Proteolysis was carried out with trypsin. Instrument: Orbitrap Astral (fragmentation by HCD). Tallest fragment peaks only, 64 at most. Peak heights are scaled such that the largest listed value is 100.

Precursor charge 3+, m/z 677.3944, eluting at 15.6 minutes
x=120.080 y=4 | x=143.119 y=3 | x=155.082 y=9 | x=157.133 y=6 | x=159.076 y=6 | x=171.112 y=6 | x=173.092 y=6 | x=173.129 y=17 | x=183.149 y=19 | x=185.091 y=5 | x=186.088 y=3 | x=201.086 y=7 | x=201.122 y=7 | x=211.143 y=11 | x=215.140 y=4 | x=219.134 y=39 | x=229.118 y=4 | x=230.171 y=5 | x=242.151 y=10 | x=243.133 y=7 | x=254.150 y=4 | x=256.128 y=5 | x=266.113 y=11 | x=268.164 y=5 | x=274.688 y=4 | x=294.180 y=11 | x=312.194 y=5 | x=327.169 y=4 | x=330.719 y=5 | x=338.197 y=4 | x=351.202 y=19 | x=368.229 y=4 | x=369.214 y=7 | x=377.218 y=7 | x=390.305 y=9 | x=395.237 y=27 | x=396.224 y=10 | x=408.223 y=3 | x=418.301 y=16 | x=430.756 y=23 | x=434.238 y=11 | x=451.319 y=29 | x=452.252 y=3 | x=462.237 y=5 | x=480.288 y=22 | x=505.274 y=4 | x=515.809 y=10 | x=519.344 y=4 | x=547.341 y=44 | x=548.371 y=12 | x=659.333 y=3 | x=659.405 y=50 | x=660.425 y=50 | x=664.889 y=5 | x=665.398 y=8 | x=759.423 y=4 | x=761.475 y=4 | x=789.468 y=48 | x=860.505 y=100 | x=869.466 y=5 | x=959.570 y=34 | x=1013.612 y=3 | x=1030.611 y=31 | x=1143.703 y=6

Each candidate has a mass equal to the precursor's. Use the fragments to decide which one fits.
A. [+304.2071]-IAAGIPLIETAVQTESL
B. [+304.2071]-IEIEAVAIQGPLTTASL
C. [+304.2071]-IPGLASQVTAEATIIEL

Answer: B
Matching b and y ions: 2 for A, 10 for B and 2 for C.

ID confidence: very high
Fragment assignments:
* 143.119 = internal-AV-CO
* 155.082 = internal-GP
* 159.076 = internal-AS
* 171.112 = internal-AV
* 173.092 = internal-TA
* 183.149 = internal-PL-CO
* 186.088 = internal-QG
* 201.086 = internal-EA
* 201.122 = y2-H2O
* 211.143 = internal-PL
* 215.140 = internal-LT
* 219.134 = y2
* 242.151 = internal-IQ
* 243.133 = internal-EI
* 268.164 = internal-GPL
* 294.180 = internal-PLT-H2O
* 312.194 = internal-PLT
* 369.214 = internal-GPLT
* 390.305 = a1
* 396.224 = internal-IQGP
* 418.301 = b1
* 519.344 = a2
* 547.341 = b2
* 660.425 = b3
* 759.423 = y8
* 761.475 = a4
* 789.468 = b4
* 860.505 = b5
* 869.466 = y9-H2O
* 959.570 = b6
* 1030.611 = b7
* 1143.703 = b8